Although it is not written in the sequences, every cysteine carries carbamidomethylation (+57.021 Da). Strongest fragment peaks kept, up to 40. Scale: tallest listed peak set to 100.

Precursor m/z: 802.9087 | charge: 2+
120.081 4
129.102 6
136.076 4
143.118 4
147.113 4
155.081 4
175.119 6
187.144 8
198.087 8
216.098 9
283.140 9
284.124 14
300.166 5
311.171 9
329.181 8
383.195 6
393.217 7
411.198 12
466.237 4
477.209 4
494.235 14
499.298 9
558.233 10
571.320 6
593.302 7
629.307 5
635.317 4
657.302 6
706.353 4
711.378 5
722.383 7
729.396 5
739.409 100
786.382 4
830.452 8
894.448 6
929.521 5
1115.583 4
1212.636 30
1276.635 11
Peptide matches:
- QSLPGEVTFM(ox)PLNR | fairly high, 90%
Molecular formula: C70H113N19O22S
Calculated monoisotopic mass: 1603.8028 Da
Precursor mass error: +0.0 ppm
Explained intensity: 36%
Order not shown by the fragments: Q1-S2, P4-V7, T8-M10, P11-N13
Assignments:
1212.636	y11-CH4SO
284.124	int(PGE)
1276.635	y11
311.171	b3-H2O
216.098	b2
499.298	y4
329.181	b3
830.452	y7-CH4SO
198.087	b2-H2O
894.448	y7
175.119	y1
383.195	int(PGEV)
929.521	y8-CH4SO
629.307	y5-NH3
1115.583	y10-CH4SO
120.081	immonium F

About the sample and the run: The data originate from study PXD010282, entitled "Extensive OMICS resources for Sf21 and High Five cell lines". Species in the dataset: Spodoptera frugiperda and Trichoplusia ni. The sample: strain: Sf21; material: cells; extract: tryptic peptides, high pH reversed-phase prefractionated; method: MaxQuant Andromeda peak list, HCD FTMS. Digest: trypsin. Processing: isotope clusters collapsed and converted to charge 1; other peaks left as measured.